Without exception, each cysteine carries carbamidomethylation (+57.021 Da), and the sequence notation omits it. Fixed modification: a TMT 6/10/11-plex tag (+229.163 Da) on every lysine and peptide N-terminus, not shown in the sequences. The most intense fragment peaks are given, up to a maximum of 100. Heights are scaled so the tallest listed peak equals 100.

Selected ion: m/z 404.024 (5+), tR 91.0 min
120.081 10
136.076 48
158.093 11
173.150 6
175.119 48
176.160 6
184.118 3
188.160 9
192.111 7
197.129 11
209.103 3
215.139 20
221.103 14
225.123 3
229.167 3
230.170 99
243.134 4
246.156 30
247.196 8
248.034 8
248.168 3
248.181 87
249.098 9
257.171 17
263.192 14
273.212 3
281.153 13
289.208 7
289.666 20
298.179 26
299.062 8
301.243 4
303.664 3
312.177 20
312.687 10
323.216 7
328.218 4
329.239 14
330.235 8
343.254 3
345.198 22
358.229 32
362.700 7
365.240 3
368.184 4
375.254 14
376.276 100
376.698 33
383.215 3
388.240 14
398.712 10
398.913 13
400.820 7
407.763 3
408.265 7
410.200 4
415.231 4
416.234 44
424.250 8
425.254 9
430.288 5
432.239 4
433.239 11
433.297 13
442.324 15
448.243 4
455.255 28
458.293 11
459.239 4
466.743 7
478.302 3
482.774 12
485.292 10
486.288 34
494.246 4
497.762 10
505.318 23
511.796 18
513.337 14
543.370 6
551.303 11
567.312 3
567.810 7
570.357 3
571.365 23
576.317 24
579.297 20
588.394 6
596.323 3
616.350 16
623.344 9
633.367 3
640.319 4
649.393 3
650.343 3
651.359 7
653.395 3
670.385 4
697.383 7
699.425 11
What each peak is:
175.119,y1
246.156,y2
383.215,y3
192.111,y3++
640.319,y5
398.712,y6++
455.255,y7++
511.796,y8++
576.317,y9++
697.383,y11++
358.229,b1
486.288,b2
623.344,b3
312.177,b3++
376.698,b4++
433.239,b5++
497.762,b6++
158.093,y1-NH3
494.246,y4-NH3
567.312,y9-H2O++
567.810,y9-NH3++
303.664,b3-NH3++
368.184,b4-NH3++
330.235,a1
458.293,a2
230.170,tag ion
Peptide: QQHELELLREQHAR
Probability: 0.99
Modifications: only the fixed ones | Molecular formula: C83[13C]4H143N28[15N]O26 | Monoisotopic mass: 2015.0864 Da | Backbone bonds with an ion: 12 of 13 | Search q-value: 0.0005 | From protein: Pericentrin (PCNT, O95613) | Protein positions: 299-312 | Neutral mass: 2015.084 Da | Order not fixed by the main ion series: E10-Q11

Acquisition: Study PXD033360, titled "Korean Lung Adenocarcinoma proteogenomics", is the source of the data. Sample origin: Homo sapiens. Digestion of the proteins employed trypsin. Mass spectrometer: Q Exactive. Fragmentation method: HCD.